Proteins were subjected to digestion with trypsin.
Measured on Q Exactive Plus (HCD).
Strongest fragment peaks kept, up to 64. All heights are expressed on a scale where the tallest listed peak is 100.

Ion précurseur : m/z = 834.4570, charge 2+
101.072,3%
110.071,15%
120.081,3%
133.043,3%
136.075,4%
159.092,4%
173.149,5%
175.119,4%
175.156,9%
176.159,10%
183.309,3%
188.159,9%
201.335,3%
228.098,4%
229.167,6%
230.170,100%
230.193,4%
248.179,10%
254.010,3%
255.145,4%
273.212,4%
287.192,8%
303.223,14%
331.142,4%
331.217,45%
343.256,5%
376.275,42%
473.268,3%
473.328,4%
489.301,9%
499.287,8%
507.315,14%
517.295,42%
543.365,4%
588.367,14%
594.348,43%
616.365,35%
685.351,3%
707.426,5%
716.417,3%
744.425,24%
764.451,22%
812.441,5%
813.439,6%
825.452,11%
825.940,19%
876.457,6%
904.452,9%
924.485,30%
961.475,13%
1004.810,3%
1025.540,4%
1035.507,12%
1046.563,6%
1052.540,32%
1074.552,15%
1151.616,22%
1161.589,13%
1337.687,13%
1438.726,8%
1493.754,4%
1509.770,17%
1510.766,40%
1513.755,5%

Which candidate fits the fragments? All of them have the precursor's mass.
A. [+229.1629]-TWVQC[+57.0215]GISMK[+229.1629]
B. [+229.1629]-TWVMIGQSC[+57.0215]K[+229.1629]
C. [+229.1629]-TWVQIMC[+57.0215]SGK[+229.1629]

A: [+229.1629]-TWVQC[+57.0215]GISMK[+229.1629]. Matched b and y ions stand at 17 for A, 7 for B and 9 for C.

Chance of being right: 0.99
Peak labels: 376.275 y1; 507.315 y2; 594.348 y3; 707.426 y4; 764.451 y5; 924.485 y6; 1052.540 y7; 1151.616 y8; 1337.687 y9; 331.217 b1; 517.295 b2; 616.365 b3; 744.425 b4; 904.452 b5; 961.475 b6; 1074.552 b7; 1161.589 b8; 1035.507 y7-NH3; 499.287 b2-H2O; 303.223 a1; 489.301 a2; 588.367 a3; 876.457 a5; 1046.563 a7; 825.452 parent-H2O++; 825.940 parent-NH3++; 331.142 internal-C[+57.0215]GI; 101.072 imm Q; 133.043 imm C(cam); 159.092 imm W; 230.170 cleaved tag